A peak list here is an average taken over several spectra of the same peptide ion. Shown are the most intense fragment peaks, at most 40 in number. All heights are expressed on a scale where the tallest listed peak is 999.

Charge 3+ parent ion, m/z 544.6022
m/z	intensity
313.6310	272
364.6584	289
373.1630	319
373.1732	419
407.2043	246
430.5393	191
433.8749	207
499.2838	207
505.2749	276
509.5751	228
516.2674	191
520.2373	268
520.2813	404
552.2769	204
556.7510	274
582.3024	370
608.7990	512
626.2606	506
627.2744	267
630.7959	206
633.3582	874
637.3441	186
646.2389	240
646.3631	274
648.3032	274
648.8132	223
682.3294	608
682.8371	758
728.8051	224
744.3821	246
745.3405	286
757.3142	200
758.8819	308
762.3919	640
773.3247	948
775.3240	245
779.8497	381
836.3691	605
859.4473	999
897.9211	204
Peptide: KHMNDFPELIEMK 0.99
Mods: none | Molecular formula: C72H114N18O21S2 | Theoretical neutral mass: 1630.7847 Da | Cleavages seen: 5 of 12
Annotation: 859.4473 = y7; 773.3247 = b6; 633.3582 = y5; 762.3919 = y6; 626.2606 = b5; 520.2813 = y4; 582.3024 = int(PELIE); 745.3405 = a6; 556.7510 = b9^2+; 313.6310 = b5^2+; 627.2744 = b5 13C; 744.3821 = y6-H2O; 552.2769 = y9-H2O^2+

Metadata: The biological material was derived from Zea mays. These are CID spectra.